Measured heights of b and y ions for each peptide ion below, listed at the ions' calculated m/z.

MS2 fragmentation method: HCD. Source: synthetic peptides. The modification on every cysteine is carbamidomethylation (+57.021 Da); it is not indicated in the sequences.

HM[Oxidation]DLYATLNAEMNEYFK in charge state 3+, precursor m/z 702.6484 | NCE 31
147.113  68 y1
294.181  49 y2
416.189  8 y6 2+
424.684  9 b7 2+
457.245  41 y3
513.213  41 b4
573.766  14 b10 2+
586.287  18 y4
676.276  38 b5
700.330  46 y5
747.313  54 b6
831.371  100 y6
848.361  66 b7
960.413  50 y7
1031.450  45 y8
1145.493  53 y9
1146.525  43 b10

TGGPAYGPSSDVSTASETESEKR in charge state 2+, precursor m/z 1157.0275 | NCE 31
175.119  30 y1
216.098  4 b3
303.214  31 y2
313.151  6 b4
384.188  46 b5
432.257  6 y3
547.251  35 b6
604.273  14 b7
648.331  12 y5
749.379  27 y6
788.357  7 b9
855.395  27 y16 2+
875.389  8 b10
878.421  12 y7
883.906  41 y17 2+
965.437  79 y18 2+
965.453  79 y8
990.416  8 b11
1036.491  30 y9
1049.482  43 y20 2+
1069.972  4 b22 2+
1077.993  20 y21 2+
1089.485  5 b12
1137.538  26 y10
1224.570  65 y11
1323.639  45 y12
1438.666  21 y13
1525.698  20 y14
1612.730  8 y15
1709.782  55 y16
1766.804  100 y17
1929.867  14 y18

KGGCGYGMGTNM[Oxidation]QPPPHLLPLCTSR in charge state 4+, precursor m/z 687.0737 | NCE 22
175.119  1 y1
367.187  6 y6 2+
463.255  9 y12 3+
485.199  2 b10 2+
523.229  1 y4
542.221  4 b11 2+
554.953  6 y14 3+
592.968  10 y15 3+
597.327  2 y10 2+
615.739  18 b12 2+
623.261  5 b6
626.650  4 y16 3+
645.657  3 y17 3+
645.853  16 y11 2+
679.768  12 b13 2+
680.282  15 b7
694.379  100 y12 2+
708.345  3 y19 3+
728.294  2 b14 2+
733.366  15 y6
758.409  6 y13 2+
811.323  10 b8
831.926  7 y14 2+
846.450  2 y7
868.344  5 b9
888.948  7 y15 2+
939.472  2 y16 2+
967.982  4 y17 2+
969.392  4 b10
1083.435  4 b11

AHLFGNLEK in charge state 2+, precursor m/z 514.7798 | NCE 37
147.113  14 y1
209.103  100 b2
276.155  8 y2
320.664  1 b6 2+
322.187  26 b3
377.206  1 b7 2+
389.239  7 y3
469.256  2 b4
479.261  8 y8 2+
503.282  3 y4
526.277  2 b5
560.304  10 y5
640.320  9 b6
707.372  16 y6
753.404  3 b7
820.456  16 y7
882.447  1 b8
957.515  1 y8

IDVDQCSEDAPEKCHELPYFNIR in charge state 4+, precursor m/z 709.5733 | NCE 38
175.119  37 y1
229.118  45 b2
402.246  8 y3
405.219  10 y6 2+
443.214  5 b4
549.314  16 y4
712.378  17 y5
738.874  8 y11 2+
809.430  100 y6
851.922  26 y13 2+
887.441  15 y14 2+
922.515  30 y7
944.954  9 y15 2+
1051.557  15 y8
1052.991  12 y17 2+
1188.616  16 y9
1348.647  13 y10

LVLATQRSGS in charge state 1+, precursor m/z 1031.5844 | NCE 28
213.160  15 b2
326.244  22 b3
397.281  23 b4
406.204  13 y4
498.329  19 b5
534.263  19 y5
626.387  18 b6
635.311  16 y6
706.348  13 y7
782.488  100 b7
869.520  16 b8
926.542  33 b9

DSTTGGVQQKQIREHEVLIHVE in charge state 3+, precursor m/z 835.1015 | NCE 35
148.060  17 y1
203.066  23 b2
247.129  34 y2
304.114  4 b3
384.188  100 y3
497.272  13 y4
519.205  6 b6
610.356  7 y5
618.273  4 b7
630.838  5 y10 2+
687.380  8 y11 2+
709.424  4 y6
751.410  5 y12 2+
764.889  2 b14 2+
815.457  6 y13 2+
833.419  6 b15 2+
838.467  6 y7
879.487  5 y14 2+
897.940  22 b16 2+
943.516  7 y15 2+
947.474  30 b17 2+
1004.016  47 b18 2+
1021.561  6 y17 2+
1050.071  15 y18 2+
1060.558  26 b19 2+
1100.595  9 y19 2+
1129.088  3 b20 2+

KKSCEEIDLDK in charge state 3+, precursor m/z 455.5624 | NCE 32
129.102  95 b2 2+
147.113  65 y1
257.197  6 b2
262.140  71 y2
302.171  5 y5 2+
375.224  52 y3
381.676  9 b6 2+
490.251  100 y4
495.732  13 b8 2+
504.260  3 b4
552.274  44 b9 2+
603.335  52 y5
609.787  7 b10 2+
618.792  11 y10 2+
633.302  20 b5
732.377  21 y6
762.345  26 b6
861.420  7 y7
875.429  15 b7
990.456  8 b8

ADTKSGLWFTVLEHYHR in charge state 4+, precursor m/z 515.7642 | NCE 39
175.119  83 y1
187.071  15 b2
288.119  3 b3
306.654  45 y4 2+
312.178  43 y2
337.179  8 b7 2+
371.175  15 y5 2+
401.209  4 y9 3+
416.214  12 b4
427.717  58 y6 2+
475.241  64 y3
477.251  34 y7 2+
503.246  6 b5
527.775  39 y8 2+
560.267  14 b6
601.309  22 y9 2+
612.300  100 y4
673.352  35 b7
694.349  4 y10 2+
741.343  85 y5
779.402  3 y12 2+
854.427  89 y6
859.431  6 b8
937.489  3 y15 2+
953.495  28 y7
1054.543  20 y8
1201.611  15 y9

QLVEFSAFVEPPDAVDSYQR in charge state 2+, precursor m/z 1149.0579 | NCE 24
175.119  4 y1
242.150  4 b2
341.218  7 b3
470.261  4 b4
553.273  4 y4
617.329  5 b5
668.300  5 y5
775.398  8 b7
838.405  7 y7
922.467  16 b8
1021.535  14 b9
1050.485  4 y9
1147.538  100 y10
1150.578  17 b10
1276.580  36 y11
1375.649  22 y12
1522.717  17 y13
1593.754  5 y14
1680.786  8 y15